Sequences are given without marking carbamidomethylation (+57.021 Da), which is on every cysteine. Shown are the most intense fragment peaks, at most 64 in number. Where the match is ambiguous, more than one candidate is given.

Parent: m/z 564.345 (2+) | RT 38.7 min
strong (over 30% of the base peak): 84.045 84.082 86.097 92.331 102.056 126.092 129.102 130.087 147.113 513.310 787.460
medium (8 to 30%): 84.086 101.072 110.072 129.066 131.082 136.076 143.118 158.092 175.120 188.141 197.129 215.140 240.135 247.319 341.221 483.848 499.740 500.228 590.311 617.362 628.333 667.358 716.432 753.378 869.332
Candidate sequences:
* QVLAVVTIER 0.90
Formula: C50H90N14O15
Calculated monoisotopic mass: 1126.6710 Da
Bonds covered: 4 of 9
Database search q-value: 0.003
Measured neutral mass: 1126.675 Da
Residues whose order the peaks leave open: Q1-L3, V6-E9
Peak annotations: immonium L/I at 86.097; immonium E-H2O at 84.045; immonium E at 102.056; y7 at 787.460; b3 at 341.221; y1 at 175.120; a1 at 101.072; y6 at 716.432; y1-NH3 at 158.092; y5 at 617.362

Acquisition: Origin (species): Mus musculus. Sample conditions: strain: F9; tumor type: teratocarcinoma; extract: membrane-enriched fraction. Cleaved with trypsin. Mass spectrometer: Q Exactive. Fragmentation method: HCD.